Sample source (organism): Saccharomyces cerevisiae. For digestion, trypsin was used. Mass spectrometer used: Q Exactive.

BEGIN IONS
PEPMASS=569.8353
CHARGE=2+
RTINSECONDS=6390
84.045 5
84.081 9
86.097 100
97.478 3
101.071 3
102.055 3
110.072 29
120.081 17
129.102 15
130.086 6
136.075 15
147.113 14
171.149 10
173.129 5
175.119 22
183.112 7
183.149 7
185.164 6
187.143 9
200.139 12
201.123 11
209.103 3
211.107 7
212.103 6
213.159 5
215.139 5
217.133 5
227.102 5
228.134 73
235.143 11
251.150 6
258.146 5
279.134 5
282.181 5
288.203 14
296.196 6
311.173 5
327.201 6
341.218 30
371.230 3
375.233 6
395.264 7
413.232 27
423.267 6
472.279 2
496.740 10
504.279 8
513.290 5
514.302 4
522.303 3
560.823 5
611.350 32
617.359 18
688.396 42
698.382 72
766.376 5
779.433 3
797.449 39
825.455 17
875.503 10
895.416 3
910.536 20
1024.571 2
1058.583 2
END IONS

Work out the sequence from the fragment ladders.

Precursor neutral mass is 1137.656 Da (m/z 569.8353, charge state 2+).

y series, C-terminal residue first, counted from water plus a proton (19.018):
y1 175.119: +156.101 = R
y2 288.203: +113.084 = L/I
y3 375.233: +87.030 = S
y4 504.279: +129.046 = E
y5 617.359: +113.080 = L/I
y6 688.396: +71.037 = A
y7 825.455: +137.059 = H
Last y ion to MH+: 313.21 = an unresolved gap

Reading from the N-terminal end, the b series starts at a proton (1.007):
b2 201.123: +200.116 = maybe L/I + S, or T + V; order not shown
b(n) 522.303: +321.180 = an unresolved gap

Across the two ladders, b 201.123 to the complement of y 825.455: 113.09 = L/I

Result: [gap 200.116]LHALESLR, incomplete where a mass is shown. Mass does not tell L from I, so L stands for either.

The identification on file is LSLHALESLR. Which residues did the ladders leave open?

- LS: calculated 200.116, observed 200.116
Peptide mass: 1137.651 Da (calculated).

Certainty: 99%
Matched peaks:
86.097 → Imm-L/I
688.396 → y6
110.072 → Imm-H
413.232 → y7^2
175.119 → y1
617.359 → y5
825.455 → y7
288.203 → y2
201.123 → b2
504.279 → y4
183.112 → b2-H2O
296.196 → b3-H2O
375.233 → y3
173.129 → a2
560.823 → prec-H2O^2
84.045 → Imm-E-H2O
513.290 → y9^2
522.303 → b5
102.055 → Imm-E
Probable co-eluting peptide: INLVSPPELR, charge 2, m/z 569.34; its peaks: b2 228.134, b3 341.218, y5 611.350, y6 698.382, y7 797.449, y8 910.536, y9 1024.571